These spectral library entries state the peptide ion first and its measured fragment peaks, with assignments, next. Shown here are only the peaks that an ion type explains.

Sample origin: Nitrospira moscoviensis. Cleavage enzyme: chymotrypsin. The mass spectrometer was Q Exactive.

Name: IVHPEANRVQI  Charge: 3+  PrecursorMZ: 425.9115
- 101.0716 (10) <Imm-Q>;
- 102.0556 (11) <Imm-E>;
- 110.0718 (100) <Imm-H>;
- 112.0875 (7) <Imm-R-17>;
- 132.1023 (21) <y1>;
- 185.1653 (14) <a2>;
- 242.1508 (7) <y2-18>;
- 243.1327 (6) <y2-17>;
- 332.2080 (8) <b3-18>;
- 350.2195 (38) <b3>;
- 459.2520 (7) <b8^2>;
- 471.2320 (38) <internal EANR>;
- 568.2836 (11) <internal PEANR>;
- 612.3519 (5) <y5-17>;
- 629.3775 (7) <y5>;
- 667.3549 (6) <internal PEANRV>;
- 683.3827 (5) <y6-17>;
- 700.4130 (12) <y6>;
- 829.4604 (5) <y7>;
- 909.4821 (24) <y8-17>;
- 926.5062 (35) <y8>
Match confidence: secure